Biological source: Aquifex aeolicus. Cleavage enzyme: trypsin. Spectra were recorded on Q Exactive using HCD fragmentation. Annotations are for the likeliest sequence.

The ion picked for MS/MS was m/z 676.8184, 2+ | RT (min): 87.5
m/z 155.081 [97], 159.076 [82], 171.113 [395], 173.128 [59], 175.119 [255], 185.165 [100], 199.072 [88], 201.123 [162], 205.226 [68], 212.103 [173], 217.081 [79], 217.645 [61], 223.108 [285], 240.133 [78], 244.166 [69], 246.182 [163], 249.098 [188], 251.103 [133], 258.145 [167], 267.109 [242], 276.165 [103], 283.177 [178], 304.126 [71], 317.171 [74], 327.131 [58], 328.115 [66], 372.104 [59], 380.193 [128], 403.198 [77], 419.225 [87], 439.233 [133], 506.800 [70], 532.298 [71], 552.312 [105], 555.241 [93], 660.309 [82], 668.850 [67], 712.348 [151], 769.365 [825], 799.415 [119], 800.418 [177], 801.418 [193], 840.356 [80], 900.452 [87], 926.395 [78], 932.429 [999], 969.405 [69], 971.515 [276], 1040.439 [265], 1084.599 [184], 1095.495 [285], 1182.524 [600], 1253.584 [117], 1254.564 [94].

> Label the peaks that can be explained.
175.119: y1+
276.165: y2+
439.233: y3+
552.312: y4+
712.348: y5+
769.365: y6+
932.429: y7+
1095.495: y8+
1182.524: y9+
171.113: b2+
258.145: b3+
240.133: b3-H2O+
403.198: b4-H2O+
159.076: internal-AS
223.108: internal-SY-CO
251.103: internal-SY
327.131: internal-YY

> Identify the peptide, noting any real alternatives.
VASYYGC[Carbamidomethyl]LYTR
How sure: almost certain, 99%

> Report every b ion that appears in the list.
b2 and b3.

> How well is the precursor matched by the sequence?
That is an error of -0.6 ppm, since the calculated m/z is 676.8188.

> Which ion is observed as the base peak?
m/z 932.429 is assigned as y7+, that is, the last 7 residues (YGCLYTR), charge 1+.

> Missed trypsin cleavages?
Missed cleavages: none.